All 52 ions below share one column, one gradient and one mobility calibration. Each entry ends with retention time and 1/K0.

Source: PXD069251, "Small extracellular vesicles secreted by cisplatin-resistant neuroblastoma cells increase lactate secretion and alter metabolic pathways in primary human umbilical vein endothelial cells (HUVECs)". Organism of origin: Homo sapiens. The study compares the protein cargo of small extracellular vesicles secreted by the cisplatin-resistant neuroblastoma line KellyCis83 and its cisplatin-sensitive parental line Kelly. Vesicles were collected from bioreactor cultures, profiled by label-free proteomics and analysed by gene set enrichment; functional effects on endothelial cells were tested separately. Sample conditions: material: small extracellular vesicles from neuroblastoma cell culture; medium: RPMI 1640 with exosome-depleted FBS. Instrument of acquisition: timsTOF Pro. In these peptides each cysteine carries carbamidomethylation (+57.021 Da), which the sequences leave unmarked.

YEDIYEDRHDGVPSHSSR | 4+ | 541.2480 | 12.8 min | 0.847
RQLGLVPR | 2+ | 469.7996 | 14.6 min | 0.832
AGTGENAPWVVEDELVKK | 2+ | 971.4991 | 34.0 min | 1.167
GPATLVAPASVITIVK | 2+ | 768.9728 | 44.7 min | 1.040
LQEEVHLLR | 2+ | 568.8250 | 21.6 min | 0.929
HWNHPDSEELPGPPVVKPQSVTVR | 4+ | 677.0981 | 26.7 min | 0.960
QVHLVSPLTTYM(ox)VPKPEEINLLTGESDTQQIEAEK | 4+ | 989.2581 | 44.9 min | 1.170
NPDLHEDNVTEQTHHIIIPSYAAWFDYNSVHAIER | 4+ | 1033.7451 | 42.3 min | 1.190
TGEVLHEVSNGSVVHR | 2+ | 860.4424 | 16.9 min | 1.083
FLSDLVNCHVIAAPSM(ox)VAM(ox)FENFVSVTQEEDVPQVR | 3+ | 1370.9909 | 54.2 min | 1.170
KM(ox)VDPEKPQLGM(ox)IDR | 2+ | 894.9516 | 16.1 min | 1.101
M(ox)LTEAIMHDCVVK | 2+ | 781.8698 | 25.4 min | 1.049
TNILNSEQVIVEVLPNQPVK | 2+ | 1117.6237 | 47.6 min | 1.244
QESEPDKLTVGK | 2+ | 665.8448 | 12.4 min | 0.941
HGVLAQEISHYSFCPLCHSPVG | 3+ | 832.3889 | 36.6 min | 0.969
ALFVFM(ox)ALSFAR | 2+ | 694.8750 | 55.2 min | 0.996
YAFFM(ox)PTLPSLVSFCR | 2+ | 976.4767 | 55.6 min | 1.155
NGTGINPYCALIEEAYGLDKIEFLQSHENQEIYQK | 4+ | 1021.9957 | 54.7 min | 1.166
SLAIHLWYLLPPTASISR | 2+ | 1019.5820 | 51.9 min | 1.218
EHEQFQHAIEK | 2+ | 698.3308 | 10.1 min | 0.991
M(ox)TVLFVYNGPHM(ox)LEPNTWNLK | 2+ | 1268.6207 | 42.8 min | 1.326
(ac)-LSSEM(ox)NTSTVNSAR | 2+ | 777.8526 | 14.2 min | 1.006
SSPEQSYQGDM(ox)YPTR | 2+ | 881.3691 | 15.7 min | 1.045
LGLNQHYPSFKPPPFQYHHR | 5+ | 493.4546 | 26.4 min | 0.821
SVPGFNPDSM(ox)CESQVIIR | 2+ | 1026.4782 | 33.7 min | 1.167
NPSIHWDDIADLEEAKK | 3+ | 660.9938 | 33.0 min | 0.916
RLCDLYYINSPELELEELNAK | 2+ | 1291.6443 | 46.2 min | 1.317
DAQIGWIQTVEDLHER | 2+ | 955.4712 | 41.8 min | 1.210
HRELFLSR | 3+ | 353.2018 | 13.1 min | 0.726
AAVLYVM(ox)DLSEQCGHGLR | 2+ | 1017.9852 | 31.1 min | 1.232
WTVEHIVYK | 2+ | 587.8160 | 24.6 min | 0.906
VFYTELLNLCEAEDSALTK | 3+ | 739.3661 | 52.1 min | 0.972
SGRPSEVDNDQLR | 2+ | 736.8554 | 10.8 min | 0.992
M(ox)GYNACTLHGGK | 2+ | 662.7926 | 10.1 min | 0.951
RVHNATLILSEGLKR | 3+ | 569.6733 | 18.5 min | 0.880
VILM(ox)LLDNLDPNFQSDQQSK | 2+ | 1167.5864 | 51.5 min | 1.270
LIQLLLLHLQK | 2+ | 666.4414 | 44.7 min | 1.030
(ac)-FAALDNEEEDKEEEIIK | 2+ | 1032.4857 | 38.3 min | 1.295
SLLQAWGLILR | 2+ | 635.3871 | 56.0 min | 0.954
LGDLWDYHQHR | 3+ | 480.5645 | 21.9 min | 0.783
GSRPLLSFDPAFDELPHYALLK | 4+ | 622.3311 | 49.3 min | 0.932
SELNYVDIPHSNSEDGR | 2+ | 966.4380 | 24.7 min | 1.125
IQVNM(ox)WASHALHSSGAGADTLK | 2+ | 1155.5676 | 27.2 min | 1.285
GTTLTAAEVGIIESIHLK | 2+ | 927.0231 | 47.0 min | 1.252
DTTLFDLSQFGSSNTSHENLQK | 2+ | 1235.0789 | 40.4 min | 1.313
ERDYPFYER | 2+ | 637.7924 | 18.8 min | 0.931
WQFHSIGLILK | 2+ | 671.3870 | 41.0 min | 0.985
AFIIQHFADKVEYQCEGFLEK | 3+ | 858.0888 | 40.1 min | 1.019
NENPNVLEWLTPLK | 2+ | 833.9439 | 52.4 min | 1.071
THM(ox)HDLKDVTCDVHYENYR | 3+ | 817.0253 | 18.1 min | 1.016
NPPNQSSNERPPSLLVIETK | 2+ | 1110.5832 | 29.3 min | 1.206
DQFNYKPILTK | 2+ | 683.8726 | 26.0 min | 1.002